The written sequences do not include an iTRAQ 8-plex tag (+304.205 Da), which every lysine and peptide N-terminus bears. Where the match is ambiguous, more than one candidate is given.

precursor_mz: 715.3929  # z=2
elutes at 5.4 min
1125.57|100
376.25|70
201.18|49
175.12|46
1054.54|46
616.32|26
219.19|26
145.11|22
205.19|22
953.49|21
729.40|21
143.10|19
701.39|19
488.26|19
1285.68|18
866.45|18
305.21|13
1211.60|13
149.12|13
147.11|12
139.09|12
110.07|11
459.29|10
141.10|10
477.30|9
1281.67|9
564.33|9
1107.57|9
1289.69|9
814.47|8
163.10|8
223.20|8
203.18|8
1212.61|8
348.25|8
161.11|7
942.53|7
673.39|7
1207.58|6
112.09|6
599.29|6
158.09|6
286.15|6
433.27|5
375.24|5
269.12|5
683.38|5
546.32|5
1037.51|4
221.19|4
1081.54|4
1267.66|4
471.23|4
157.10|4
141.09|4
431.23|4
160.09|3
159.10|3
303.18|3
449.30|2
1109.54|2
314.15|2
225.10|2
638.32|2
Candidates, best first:
  ATSHIQGGAQR 0.99
Theoretical neutral mass: 1428.7740 Da
Precursor error: -1.9 ppm
Intensity explained: 48%
Bonds covered: 9 of 10
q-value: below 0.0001
Order not shown by the fragments: G8-A9
Marked peaks:
mz,ion
110.07,immonium H
112.09,immonium R-17
158.09,y1-17
175.12,y1
225.10,int(SH)
286.15,y2-17
303.18,y2
314.15,int(QGGA)
348.25,a1
376.25,b1
431.23,y4
449.30,a2
459.29,b2-18
471.23,y5-17
477.30,b2
488.26,y5
546.32,b3-18
564.33,b3
599.29,y6-17
616.32,y6
673.39,a4
683.38,b4-18
701.39,b4
729.40,y7
814.47,b5
866.45,y8
942.53,b6
953.49,y9
1037.51,y10-17
1054.54,y10

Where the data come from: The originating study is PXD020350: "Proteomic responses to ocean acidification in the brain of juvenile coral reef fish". The material is from Acanthochromis polyacanthus. Sample details: material: whole brain; time: juvenile, 5 weeks old; extract: protein, tryptic peptides, SCX fractionated; mixed channels: control and elevated CO2 (short-term, long-term, inter-generational) for sensitive and tolerant parental phenotypes. Enzyme used for proteolysis: trypsin. Spectra from Q Exactive HF.